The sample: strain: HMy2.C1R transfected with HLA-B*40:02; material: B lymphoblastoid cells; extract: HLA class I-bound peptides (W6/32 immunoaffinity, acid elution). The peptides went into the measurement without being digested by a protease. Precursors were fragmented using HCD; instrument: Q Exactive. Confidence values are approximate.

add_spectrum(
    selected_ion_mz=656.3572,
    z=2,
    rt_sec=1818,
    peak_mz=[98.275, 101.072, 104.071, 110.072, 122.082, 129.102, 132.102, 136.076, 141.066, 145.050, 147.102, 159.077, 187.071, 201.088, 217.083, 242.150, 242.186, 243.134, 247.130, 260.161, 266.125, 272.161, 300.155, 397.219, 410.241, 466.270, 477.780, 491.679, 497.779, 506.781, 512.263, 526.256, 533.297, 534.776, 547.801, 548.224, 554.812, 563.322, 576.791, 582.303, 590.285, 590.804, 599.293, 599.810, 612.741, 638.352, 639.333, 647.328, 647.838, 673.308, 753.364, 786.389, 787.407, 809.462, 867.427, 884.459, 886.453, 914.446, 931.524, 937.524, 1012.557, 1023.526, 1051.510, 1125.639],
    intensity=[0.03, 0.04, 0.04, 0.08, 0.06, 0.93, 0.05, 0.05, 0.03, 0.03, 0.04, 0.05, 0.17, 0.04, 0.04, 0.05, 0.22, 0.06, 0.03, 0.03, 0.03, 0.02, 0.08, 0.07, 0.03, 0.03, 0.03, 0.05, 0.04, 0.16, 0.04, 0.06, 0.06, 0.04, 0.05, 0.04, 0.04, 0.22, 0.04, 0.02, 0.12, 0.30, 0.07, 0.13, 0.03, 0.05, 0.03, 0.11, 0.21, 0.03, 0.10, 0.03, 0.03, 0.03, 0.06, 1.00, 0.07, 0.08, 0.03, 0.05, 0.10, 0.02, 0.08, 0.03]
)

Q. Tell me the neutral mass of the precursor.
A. Neutral mass = 2 × (m/z − 1.00728) = 1310.700 Da.

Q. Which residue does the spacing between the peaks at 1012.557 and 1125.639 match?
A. The spacing comes out at 113.082. That corresponds to leucine or isoleucine (L/I), residue mass 113.084.

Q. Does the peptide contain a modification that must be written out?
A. No modification to report.

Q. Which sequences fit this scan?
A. GELKPRQQQDL
Estimated confidence: very high

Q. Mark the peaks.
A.
101.072 imm Q
132.102 y1
159.077 a2
187.071 b2
242.186 LK internal
243.134 EL internal
247.130 y2
272.161 a3
300.155 b3
410.241 b4-18
497.779 y8-18^2
506.781 y8^2
533.297 b9^2
554.812 y9-17^2
563.322 y9^2
590.804 b10^2
647.838 p-17^2
753.364 PRQQQD internal
787.407 y6
809.462 b7
867.427 y7-17
884.459 y7
937.524 b8
1012.557 y8
1125.639 y9